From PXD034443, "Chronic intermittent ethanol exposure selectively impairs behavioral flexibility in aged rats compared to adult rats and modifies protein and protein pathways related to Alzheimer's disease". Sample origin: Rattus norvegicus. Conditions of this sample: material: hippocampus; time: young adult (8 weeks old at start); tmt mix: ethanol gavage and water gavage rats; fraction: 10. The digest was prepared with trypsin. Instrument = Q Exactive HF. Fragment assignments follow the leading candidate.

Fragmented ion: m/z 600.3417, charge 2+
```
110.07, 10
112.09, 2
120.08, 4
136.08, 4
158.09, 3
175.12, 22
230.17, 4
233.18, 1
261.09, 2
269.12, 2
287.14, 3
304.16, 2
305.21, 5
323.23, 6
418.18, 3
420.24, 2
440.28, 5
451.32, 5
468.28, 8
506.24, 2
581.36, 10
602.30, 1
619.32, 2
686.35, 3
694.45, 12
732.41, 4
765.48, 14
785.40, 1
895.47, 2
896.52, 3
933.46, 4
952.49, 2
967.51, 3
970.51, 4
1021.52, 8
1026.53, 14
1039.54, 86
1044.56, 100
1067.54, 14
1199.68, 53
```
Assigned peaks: 1199.68 = prec, 175.12 = y1, 765.48 = b4, 694.45 = b3, 581.36 = b2, 468.28 = b1, 440.28 = a1, 305.21 = tag ion, 732.41 = y6, 136.08 = imm Y, 418.18 = y3-NH3, 896.52 = b5, 287.14 = y2-NH3, 158.09 = y1-NH3, 506.24 = y4, 619.32 = y5, 304.16 = y2, 112.09 = imm R-NH3, 602.30 = y5-NH3
Ranking:
1. [TMTpro]-YLLAMER | firm
Modified residues: a TMTpro tag on the N-terminus | Precursor mass error: -1.4 ppm | Share of listed intensity explained: 36% | Bond coverage: 6 of 6 | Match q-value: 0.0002 | Protein: Spliceosome associated factor 3, U4/U6 recycling protein (Sart3, D3ZAS8) | Position in protein: 402-408 | Taxon: Rattus norvegicus | Precursor neutral mass: 1198.669 Da | Stretches of unproven order: none